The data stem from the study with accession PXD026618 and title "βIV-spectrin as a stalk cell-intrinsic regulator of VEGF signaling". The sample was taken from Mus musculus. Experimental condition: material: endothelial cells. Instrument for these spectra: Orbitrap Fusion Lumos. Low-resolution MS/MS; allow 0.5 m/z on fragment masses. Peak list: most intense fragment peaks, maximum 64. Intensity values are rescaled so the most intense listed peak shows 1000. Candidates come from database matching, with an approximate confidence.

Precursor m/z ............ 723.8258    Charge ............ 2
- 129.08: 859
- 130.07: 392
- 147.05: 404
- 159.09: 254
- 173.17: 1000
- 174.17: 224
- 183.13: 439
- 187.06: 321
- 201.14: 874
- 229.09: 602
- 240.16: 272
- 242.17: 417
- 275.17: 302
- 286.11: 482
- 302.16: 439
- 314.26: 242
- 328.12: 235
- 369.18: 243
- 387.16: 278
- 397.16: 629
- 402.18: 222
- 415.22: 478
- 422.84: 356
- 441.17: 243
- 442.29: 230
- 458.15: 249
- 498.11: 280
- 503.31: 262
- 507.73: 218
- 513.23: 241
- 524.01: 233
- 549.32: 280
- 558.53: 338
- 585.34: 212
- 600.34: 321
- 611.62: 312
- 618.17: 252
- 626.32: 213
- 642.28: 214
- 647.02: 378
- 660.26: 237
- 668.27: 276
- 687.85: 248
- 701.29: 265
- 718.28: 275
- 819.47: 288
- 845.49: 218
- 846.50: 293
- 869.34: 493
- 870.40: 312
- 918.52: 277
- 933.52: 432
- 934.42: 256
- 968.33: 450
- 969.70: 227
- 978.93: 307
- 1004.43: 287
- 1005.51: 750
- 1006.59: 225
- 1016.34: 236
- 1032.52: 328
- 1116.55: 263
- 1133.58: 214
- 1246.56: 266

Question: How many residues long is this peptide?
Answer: 13 residues in total.

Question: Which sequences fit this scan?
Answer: LDGEVNSM(+15.99)STSYK, probability 0.99

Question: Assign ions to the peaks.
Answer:
* 201.14 = a2
* 129.08 = y1-H2O
* 397.16 = y3
* 229.09 = b2
* 286.11 = b3
* 415.22 = b4
* 933.52 = y8
* 147.05 = y1
* 1032.52 = y9
* 819.47 = y7
* 498.11 = y4
* 387.16 = a4
* 934.42 = y8 13C
* 507.73 = y9-H2O^2
* 585.34 = y5

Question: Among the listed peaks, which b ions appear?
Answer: b2, b3 and b4.

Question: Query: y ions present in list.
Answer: y1, y3, y4, y5, y7, y8 and y9.